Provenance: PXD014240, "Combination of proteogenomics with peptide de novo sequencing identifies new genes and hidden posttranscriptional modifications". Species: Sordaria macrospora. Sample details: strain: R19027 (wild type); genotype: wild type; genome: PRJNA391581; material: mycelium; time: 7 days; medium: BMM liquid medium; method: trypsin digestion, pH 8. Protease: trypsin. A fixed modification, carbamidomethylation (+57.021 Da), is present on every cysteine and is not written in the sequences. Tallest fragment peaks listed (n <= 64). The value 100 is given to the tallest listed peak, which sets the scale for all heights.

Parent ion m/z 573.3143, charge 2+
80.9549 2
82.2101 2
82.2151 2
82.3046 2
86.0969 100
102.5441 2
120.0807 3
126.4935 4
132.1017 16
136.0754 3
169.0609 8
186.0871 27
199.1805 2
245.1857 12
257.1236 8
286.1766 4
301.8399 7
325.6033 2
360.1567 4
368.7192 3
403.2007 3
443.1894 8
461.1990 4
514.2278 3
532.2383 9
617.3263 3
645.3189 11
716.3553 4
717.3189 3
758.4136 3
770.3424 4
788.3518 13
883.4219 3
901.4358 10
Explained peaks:
ion	m/z
y1 +L	132.10
y2 +I	245.19
b2 +GQ	186.09
b3 +A	257.12
b7	717.32
b8 +A	788.35
b9 +L	901.44
b2-NH3	169.06
b8-H2O	770.34
b9-H2O	883.42
int. TAL	286.18
int. PDF	360.16
int. PDFT	461.20
int. PDFTA	532.24
int. PDFTAL	645.32
imm. L/I	86.10
imm. F	120.08
Proposed peptide: GQAPDFTALIL (firm, 99%)
PTMs: none | Theoretical neutral mass: 1144.6128 Da | Precursor error: +1.1 ppm | Bond coverage: 6 of 10 | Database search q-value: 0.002 | Measured neutral mass: 1144.614 Da | Specificity: one end was not made by the enzyme